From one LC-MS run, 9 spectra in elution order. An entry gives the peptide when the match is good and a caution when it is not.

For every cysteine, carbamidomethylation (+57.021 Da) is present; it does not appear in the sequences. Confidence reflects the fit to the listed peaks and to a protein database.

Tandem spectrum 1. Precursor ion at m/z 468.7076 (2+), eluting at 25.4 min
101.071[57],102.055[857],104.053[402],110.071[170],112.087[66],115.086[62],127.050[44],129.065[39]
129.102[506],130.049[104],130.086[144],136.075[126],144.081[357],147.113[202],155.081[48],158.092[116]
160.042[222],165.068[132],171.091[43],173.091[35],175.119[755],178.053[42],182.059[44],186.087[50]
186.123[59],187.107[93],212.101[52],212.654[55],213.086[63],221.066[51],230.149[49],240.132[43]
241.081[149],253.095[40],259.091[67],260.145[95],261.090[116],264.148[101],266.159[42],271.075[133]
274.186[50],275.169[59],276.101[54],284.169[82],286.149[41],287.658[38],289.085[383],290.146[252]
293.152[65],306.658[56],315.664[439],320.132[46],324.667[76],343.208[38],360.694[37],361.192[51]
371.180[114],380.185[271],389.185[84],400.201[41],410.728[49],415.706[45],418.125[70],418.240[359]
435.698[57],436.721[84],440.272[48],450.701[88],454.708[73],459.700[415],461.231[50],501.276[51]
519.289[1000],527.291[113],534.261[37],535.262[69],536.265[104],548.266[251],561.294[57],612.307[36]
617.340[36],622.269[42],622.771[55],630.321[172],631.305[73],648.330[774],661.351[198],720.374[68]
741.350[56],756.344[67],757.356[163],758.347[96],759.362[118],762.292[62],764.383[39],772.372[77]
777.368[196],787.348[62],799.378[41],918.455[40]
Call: (fo)-MEETKDR (prob. 0.85)
Bonds covered: 6 of 6
Source protein: Protein FAM210A (Fam210a, Q8BGY7)
Fragment annotation:
- imm E, 102.055
- imm M, 104.053
- imm R-17, 112.087
- y1-17, 158.092
- b1, 160.042
- y1, 175.119
- TK internal, 230.149
- EE-18 internal, 241.081
- EE internal, 259.091
- y4^2, 260.145
- a2, 261.090
- b2-18, 271.075
- b2, 289.085
- y2, 290.146
- y5-18^2, 315.664
- y5^2, 324.667
- y6-18^2, 380.185
- y6^2, 389.185
- b3, 418.125
- y3, 418.240
- prec-18^2, 459.700
- y4-18, 501.276
- y4, 519.289
- y5-18, 630.321
- y5-17, 631.305
- y5, 648.330
- y6-18, 759.362
- b6, 762.292
- y6, 777.368

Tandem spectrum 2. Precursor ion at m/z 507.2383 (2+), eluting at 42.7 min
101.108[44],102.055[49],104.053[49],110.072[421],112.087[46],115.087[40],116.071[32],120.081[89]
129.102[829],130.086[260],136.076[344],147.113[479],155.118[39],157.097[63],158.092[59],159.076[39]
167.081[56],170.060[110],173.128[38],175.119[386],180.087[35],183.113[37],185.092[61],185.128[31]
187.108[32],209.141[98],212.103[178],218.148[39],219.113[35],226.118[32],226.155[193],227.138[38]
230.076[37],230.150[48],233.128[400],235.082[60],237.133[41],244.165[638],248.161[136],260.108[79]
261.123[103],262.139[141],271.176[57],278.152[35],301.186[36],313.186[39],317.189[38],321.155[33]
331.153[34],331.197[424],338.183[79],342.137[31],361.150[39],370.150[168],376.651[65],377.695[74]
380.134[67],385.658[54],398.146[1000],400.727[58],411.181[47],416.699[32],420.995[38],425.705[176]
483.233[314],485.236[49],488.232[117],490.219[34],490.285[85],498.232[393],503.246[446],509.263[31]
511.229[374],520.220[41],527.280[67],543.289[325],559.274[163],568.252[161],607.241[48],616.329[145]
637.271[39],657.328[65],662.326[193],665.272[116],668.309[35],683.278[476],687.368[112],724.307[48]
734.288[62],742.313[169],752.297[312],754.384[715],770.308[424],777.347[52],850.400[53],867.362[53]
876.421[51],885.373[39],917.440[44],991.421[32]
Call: YD(-h2o)HLGDSPK (prob. 0.90)
Bonds covered: 7 of 8
Source protein: NADH-ubiquinone oxidoreductase 75 kDa subunit, mitochondrial (Ndufs1, Q91VD9)
Fragment annotation:
- imm K, 101.108
- imm H, 110.072
- y1-18, 129.102
- y1-17, 130.086
- imm Y, 136.076
- y1, 147.113
- SP-28 internal, 157.097
- SP-18 internal, 167.081
- SP internal, 185.092
- y2-18, 226.155
- y2-17, 227.138
- D(-h2o)H internal, 235.082
- y2, 244.165
- y3-18, 313.186
- y3, 331.197
- a3, 370.150
- b7-18^2, 376.651
- b3-18, 380.134
- b7^2, 385.658
- b3, 398.146
- y8-18^2, 416.699
- y8^2, 425.705
- a4, 483.233
- y5-18, 485.236
- prec-18^2, 498.232
- y5, 503.246
- b4, 511.229
- b5, 568.252
- y6, 616.329
- b6-18, 665.272
- b6, 683.278
- a7, 742.313
- b7-18, 752.297
- b7, 770.308
- y8, 850.400
- b8, 867.362

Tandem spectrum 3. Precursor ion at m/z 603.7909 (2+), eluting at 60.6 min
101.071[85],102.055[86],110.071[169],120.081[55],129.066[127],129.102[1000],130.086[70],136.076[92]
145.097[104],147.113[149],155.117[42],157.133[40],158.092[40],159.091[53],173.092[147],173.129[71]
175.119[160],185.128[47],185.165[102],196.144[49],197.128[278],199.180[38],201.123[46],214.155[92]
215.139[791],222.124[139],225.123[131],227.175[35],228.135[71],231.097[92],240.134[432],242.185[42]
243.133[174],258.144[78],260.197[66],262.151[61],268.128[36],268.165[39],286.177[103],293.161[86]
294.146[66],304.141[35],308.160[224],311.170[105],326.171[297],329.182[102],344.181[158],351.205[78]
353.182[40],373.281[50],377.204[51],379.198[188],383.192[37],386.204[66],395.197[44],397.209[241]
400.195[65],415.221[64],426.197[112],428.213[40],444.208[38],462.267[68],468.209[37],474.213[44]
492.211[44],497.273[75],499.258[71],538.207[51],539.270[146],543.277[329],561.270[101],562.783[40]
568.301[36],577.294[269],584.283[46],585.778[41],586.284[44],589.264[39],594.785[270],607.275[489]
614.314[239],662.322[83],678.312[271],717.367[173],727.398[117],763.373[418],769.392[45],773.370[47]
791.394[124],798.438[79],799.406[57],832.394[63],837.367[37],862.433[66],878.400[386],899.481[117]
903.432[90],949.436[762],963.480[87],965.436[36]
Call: EKADWS(fo)SLSR (prob. 0.85)
Bonds covered: 8 of 9
Source protein: Cytochrome c oxidase subunit 4 isoform 1, mitochondrial (Cox4i1, P19783)
Fragment annotation:
- a1, 102.055
- y1-17, 158.092
- imm W, 159.091
- y1, 175.119
- b2-18, 240.134
- b2, 258.144
- y2, 262.151
- b3-18, 311.170
- b3, 329.182
- b4-18, 426.197
- b4, 444.208
- y4, 462.267
- y9^2, 539.270
- y5, 577.294
- prec-18^2, 594.785
- y6, 763.373
- y7, 878.400
- y8, 949.436

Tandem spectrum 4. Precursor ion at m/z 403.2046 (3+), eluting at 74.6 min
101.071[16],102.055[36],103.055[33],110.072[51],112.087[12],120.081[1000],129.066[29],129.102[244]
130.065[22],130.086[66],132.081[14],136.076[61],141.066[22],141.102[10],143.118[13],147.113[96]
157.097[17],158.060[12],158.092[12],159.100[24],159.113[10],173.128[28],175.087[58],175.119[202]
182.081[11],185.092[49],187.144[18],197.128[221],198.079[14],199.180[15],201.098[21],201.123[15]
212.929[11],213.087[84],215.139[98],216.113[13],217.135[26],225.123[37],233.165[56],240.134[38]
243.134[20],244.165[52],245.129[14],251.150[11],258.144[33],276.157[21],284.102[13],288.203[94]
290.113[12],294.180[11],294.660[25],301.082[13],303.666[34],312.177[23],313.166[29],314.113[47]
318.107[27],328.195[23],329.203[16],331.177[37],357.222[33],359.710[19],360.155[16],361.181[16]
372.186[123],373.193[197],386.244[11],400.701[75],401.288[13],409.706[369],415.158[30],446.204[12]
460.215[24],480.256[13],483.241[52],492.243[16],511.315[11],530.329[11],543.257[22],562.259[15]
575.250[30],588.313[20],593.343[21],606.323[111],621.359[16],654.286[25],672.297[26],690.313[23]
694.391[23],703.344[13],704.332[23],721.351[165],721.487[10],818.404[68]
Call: ELFPDW(ox)KEK (prob. 0.75)
Fragment annotation:
- a1, 102.055
- imm F, 120.081
- y1-18, 129.102
- y1-17, 130.086
- y1, 147.113
- PD-28 internal, 185.092
- PD internal, 213.087
- a2, 215.139
- FP-28 internal, 217.135
- b2-18, 225.123
- b2, 243.134
- FP internal, 245.129
- y2-18, 258.144
- y2, 276.157
- DW(ox)-28 internal, 290.113
- y4-18^2, 294.660
- y4^2, 303.666
- DW(ox) internal, 318.107
- W(ox)K internal, 331.177
- FPD internal, 360.155
- y5^2, 361.181
- y3-18, 386.244
- y6-18^2, 400.701
- y6^2, 409.706
- PDW(ox) internal, 415.158
- DW(ox)K internal, 446.204
- W(ox)KE internal, 460.215
- y7^2, 483.241
- PDW(ox)K internal, 543.257
- DW(ox)KE internal, 575.250
- y4-18, 588.313
- y4, 606.323
- PDW(ox)KE internal, 672.297
- y5-18, 703.344
- y5, 721.351
- y6, 818.404

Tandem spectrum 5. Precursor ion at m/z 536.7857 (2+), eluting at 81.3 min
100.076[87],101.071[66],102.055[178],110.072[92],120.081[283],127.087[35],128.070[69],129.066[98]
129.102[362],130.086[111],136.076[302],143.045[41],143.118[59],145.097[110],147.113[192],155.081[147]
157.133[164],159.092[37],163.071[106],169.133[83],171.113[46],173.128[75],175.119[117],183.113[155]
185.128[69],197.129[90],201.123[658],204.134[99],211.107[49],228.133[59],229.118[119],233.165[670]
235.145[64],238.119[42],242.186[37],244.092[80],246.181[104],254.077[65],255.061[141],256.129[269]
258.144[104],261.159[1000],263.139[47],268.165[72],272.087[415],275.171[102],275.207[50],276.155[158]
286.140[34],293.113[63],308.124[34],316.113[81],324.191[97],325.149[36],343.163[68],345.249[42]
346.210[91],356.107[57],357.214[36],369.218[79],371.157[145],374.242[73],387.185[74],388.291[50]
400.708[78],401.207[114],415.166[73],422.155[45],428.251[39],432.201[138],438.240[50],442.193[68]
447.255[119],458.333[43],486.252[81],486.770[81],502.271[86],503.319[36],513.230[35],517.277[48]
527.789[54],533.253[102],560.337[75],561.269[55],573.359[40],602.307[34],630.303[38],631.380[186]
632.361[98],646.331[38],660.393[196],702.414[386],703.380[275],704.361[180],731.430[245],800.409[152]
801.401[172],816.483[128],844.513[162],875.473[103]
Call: (fo)-NEVAALTAAGK (prob. 0.85)
Bonds covered: 10 of 10
Source protein: ATP synthase F(1) complex subunit gamma, mitochondrial (Atp5f1c, Q91VR2)
Fragment annotation:
- imm E, 102.055
- y1-18, 129.102
- y1-17, 130.086
- b1, 143.045
- y1, 147.113
- y2, 204.134
- a2, 244.092
- b2-18, 254.077
- b2-17, 255.061
- y3-17, 258.144
- b2, 272.087
- y3, 275.171
- a3, 343.163
- y4, 346.210
- AALT internal, 357.214
- b3, 371.157
- b4, 442.193
- y5, 447.255
- b5, 513.230
- y6, 560.337
- y7, 631.380
- y8, 702.414

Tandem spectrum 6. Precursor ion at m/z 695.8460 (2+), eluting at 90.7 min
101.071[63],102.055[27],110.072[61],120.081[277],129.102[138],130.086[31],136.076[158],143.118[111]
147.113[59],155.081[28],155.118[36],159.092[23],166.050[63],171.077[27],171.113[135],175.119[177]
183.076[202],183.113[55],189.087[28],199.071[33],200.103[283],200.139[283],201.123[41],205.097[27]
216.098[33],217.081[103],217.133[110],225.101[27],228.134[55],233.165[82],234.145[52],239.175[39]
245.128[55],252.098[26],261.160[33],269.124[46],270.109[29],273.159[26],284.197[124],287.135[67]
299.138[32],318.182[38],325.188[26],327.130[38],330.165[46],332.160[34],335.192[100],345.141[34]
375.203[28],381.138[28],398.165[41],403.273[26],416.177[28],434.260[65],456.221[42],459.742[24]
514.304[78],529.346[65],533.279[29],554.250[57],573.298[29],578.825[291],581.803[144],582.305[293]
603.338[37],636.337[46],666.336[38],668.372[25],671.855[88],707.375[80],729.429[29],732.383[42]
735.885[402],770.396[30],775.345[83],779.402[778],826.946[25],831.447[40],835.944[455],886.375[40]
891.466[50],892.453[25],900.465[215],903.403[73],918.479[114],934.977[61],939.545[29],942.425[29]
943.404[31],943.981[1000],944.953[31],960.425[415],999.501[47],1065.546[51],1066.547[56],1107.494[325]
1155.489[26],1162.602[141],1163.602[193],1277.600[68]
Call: IGIFGQD(-h2o)EDVTSK (prob. 0.40); or IGIFGQDED(-h2o)VTSK (prob. 0.40); or IGIFGQDE(-h2o)DVTSK (prob. 0.10)
Source protein: Sarcoplasmic/endoplasmic reticulum calcium ATPase 2 (Atp2a2, O55143)
Fragment annotation (first sequence):
- imm Q, 101.071
- imm E, 102.055
- imm F, 120.081
- y1-18, 129.102
- y1-17, 130.086
- a2, 143.118
- y1, 147.113
- b2, 171.113
- y2, 234.145
- b3, 284.197
- GIF internal, 318.182
- y3, 335.192
- GIFG internal, 375.203
- y4, 434.260
- y10^2, 554.250
- y7, 775.345
- y8-17, 886.375
- y8, 903.403
- y9-17, 943.404
- y9, 960.425
- y10, 1107.494
- y12, 1277.600

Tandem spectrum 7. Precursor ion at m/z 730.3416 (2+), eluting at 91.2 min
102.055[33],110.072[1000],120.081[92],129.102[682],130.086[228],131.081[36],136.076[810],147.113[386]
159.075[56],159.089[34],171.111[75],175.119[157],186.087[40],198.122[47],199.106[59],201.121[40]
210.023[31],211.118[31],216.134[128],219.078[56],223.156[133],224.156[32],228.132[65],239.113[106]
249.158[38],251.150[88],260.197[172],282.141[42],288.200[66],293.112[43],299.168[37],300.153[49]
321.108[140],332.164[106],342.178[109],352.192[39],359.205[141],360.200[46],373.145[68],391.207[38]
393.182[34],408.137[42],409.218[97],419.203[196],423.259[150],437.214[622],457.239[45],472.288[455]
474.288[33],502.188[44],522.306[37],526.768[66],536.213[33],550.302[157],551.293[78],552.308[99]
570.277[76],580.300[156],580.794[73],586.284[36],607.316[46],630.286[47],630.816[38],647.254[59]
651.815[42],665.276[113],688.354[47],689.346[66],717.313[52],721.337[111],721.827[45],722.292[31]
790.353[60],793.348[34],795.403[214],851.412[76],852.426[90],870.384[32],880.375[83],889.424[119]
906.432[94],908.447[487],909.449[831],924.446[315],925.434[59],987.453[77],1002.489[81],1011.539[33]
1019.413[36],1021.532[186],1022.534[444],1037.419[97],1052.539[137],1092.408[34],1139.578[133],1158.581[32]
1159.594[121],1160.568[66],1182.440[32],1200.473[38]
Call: (fo)-EYSKEGWEYLK (prob. 0.85)
Bonds covered: 10 of 10
Source protein: MICOS complex subunit MIC13 (Micos13, Q8R404)
Fragment annotation:
- imm E, 102.055
- y1-18, 129.102
- y1-17, 130.086
- imm Y, 136.076
- y1, 147.113
- imm W, 159.089
- y2, 260.197
- a2, 293.112
- b2, 321.108
- b3, 408.137
- y3, 423.259
- y8^2, 526.768
- GWEY internal, 536.213
- y4, 552.308
- y10^2, 651.815
- b5, 665.276
- prec-18^2, 721.337
- prec-17^2, 721.827
- b6, 722.292
- y6, 795.403
- y7-18, 906.432
- y7, 924.446
- b8-18, 1019.413
- b8, 1037.419
- y8, 1052.539
- y9, 1139.578
- b9, 1200.473

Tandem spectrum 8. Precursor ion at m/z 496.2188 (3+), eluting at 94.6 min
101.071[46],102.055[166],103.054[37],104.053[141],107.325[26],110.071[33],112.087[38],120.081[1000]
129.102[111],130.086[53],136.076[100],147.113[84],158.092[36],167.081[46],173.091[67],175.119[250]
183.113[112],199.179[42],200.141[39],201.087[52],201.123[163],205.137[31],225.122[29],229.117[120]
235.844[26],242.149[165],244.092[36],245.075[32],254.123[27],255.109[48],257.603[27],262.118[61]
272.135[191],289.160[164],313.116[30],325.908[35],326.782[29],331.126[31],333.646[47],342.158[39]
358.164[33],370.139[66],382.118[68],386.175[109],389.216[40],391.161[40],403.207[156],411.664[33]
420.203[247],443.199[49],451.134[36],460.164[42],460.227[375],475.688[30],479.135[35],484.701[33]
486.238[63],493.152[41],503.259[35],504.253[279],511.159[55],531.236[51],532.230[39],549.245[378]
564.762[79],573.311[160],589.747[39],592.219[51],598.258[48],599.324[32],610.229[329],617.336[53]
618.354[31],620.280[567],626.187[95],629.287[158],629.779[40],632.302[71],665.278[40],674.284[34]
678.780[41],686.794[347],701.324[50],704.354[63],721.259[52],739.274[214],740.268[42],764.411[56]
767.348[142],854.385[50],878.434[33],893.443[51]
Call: IDEVEEMLTNNR with an aluminium ion in place of three protons (+23.958 Da) (unlocalised) (prob. 0.90)
Source protein: NADH dehydrogenase [ubiquinone] iron-sulfur protein 2, mitochondrial (Ndufs2, Q91WD5)
Fragment annotation:
- imm E, 102.055
- imm M, 104.053
- imm R-17, 112.087
- y1-17, 158.092
- y1, 175.119
- a2, 201.123
- b2, 229.117
- y2-17, 272.135
- y2, 289.160
- b3, 358.164
- EVE(al) internal, 382.118
- y3-17, 386.175
- y3, 403.207
- y4-18, 486.238
- y4, 504.253
- EVE(al)E internal, 511.159
- b5-18, 592.219
- y5-18, 599.324
- b5, 610.229
- y5, 617.336
- y10^2, 629.779
- y11-17^2, 678.780
- b6-18, 721.259
- b6, 739.274

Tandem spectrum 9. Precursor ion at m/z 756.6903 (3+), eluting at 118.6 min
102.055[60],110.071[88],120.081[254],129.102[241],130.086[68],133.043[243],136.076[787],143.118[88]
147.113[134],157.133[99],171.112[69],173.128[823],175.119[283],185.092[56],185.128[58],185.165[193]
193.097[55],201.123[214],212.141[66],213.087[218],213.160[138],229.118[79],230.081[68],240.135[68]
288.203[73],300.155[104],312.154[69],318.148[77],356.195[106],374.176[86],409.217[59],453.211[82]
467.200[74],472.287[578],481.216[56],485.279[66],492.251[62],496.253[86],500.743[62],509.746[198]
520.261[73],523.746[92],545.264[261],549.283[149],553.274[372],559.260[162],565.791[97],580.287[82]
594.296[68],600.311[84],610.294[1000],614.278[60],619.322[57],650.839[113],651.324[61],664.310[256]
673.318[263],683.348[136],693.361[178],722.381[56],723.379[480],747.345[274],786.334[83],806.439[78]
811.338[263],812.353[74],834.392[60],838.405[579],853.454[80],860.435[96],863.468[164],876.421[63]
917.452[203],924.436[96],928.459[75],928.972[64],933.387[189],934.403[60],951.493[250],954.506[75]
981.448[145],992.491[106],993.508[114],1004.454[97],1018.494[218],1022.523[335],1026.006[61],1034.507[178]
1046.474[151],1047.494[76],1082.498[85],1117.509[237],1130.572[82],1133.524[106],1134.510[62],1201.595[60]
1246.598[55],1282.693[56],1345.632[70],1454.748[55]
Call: LVYM(ox)GLLGYCTGLM(diox)DNMLR (prob. 0.40); or LVYM(ox)GLLGYCTGLMDNM(diox)LR (prob. 0.30)
Fragment annotation (first sequence):
- imm C(cam), 133.043
- imm Y, 136.076
- y1, 175.119
- a2, 185.165
- b2, 213.160
- y2, 288.203
- b5, 580.287
- b6, 693.361
- b7, 806.439
- y6, 811.338
- b8, 863.468
- y7, 924.436
- y8, 981.448
- y9, 1082.498

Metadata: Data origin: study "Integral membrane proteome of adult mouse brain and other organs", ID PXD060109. Species sampled: Mus musculus. Membrane preparations extracted with 100 mM Na2CO3 pH 11, pellets solubilized in ComplexioLyte91, short SDS-PAGE, in-gel tryptic digestion; nanoLC C18 reversed-phase, LTQ Orbitrap XL (also Q Exactive HF-X), label-free quantification. Sample details: genotype: wild type; material: heart; extract: integral membrane fraction (carbonate-extracted); time: adult. Protein digestion was performed with trypsin.